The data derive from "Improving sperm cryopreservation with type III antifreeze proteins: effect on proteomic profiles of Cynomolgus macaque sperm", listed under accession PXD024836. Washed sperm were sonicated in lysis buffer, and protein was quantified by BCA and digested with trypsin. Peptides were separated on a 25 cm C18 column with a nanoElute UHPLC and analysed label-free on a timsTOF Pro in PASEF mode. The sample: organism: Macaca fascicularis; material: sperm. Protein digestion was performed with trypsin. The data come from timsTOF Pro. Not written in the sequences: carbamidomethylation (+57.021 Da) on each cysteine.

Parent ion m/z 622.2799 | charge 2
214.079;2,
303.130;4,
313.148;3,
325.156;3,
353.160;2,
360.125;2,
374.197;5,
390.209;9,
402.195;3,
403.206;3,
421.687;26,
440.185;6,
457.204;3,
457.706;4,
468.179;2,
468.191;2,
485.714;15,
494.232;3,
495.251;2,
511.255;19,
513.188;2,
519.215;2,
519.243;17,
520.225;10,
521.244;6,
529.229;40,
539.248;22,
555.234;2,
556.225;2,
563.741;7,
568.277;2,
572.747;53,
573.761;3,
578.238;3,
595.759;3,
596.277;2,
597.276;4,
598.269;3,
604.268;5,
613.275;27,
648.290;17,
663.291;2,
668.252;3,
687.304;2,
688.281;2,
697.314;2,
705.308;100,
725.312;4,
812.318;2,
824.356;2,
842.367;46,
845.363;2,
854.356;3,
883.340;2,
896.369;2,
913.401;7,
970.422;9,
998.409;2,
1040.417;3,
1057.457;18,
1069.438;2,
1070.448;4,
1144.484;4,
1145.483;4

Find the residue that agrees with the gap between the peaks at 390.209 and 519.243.
With a residue mass of 129.043, glutamate (E) matches the gap of 129.034.

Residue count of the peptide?
The peptide is 13 residues long.

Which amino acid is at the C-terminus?
Residue: arginine (R).

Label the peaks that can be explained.
y4 390.209, y5 +E 519.243, y6 +E 648.290, y7 +G 705.308, y7++ 353.160, y8 +H 842.367, y8++ 421.687, y9 +A 913.401, y9++ 457.204, y10 +G 970.422, y10++ 485.714, y11 +S 1057.457, y11++ 529.229, y12 +S 1144.484, y12++ 572.747, b5 402.195, b6 +H 539.248, b7 +G 596.277, b8 +E 725.312, b9 +E 854.356, b11 +GS 998.409, b12 +A 1069.438, y7-H2O 687.304, y7-NH3 688.281, y8-H2O 824.356, y9-NH3 896.369, y11-NH3 1040.417, y11-H2O++ 520.225, y12-H2O++ 563.741, b4-H2O 313.148, b6-H2O 521.244, a5 374.197, a6 511.255, a7 568.277, a8 697.314, precursor-H2O++ 613.275, y12 M+1 1145.483

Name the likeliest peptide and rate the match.
#1 VSSGAHGEEGSAR (99%)